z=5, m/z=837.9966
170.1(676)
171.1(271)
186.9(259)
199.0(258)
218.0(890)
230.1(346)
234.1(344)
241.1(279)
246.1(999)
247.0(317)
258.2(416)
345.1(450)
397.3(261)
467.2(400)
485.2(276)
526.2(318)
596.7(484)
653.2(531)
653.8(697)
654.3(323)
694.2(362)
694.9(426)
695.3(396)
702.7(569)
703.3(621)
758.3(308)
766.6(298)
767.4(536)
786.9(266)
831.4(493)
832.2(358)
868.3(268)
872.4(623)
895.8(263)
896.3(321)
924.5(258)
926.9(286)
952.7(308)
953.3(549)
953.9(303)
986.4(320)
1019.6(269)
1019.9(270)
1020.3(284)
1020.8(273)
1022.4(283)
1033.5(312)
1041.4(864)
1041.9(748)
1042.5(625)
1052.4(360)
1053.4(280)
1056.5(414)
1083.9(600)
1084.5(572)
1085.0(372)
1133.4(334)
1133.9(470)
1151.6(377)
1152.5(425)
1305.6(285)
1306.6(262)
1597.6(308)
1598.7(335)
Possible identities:
* VDLHTSGEHSELVQEENLSPGTQTPSNDKASMLQEYSK: 99%
PTMs: none
Monoisotopic mass: 4184.9444 Da
Intensity explained: 27%
Bond coverage: 11 of 37
Species: Homo sapiens
Observed mass: 4184.947 Da
Peak assignments: 234.1: y2, 397.3: y3, 199.0: y3(2+), 526.2: y4, 767.4: y6, 1056.5: y9, 1597.6: y14, 1041.4: y19(2+), 694.9: y19(3+), 596.7: b11(2+), 1305.6: b12, 831.4: b15(2+), 895.8: b16(2+), 186.9: a2, 653.2: b6 or b12(2+), 702.7: b13(2+) or b19(3+), 1306.6: b12 iso1, 1598.7: y14 iso1

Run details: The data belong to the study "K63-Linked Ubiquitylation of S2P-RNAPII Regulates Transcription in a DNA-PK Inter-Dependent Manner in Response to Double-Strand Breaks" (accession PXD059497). Material from Homo sapiens was analysed. Experimental condition: strain: U2OS; material: cell lysate immunoprecipitate; treatment: untreated control; antibody: control IgG; extract: immunoprecipitation, on-bead digestion. Cleavage enzyme: trypsin. Fragmentation was carried out by HCD, with Orbitrap Fusion Lumos as the instrument. Fragment tolerance: 0.5 m/z.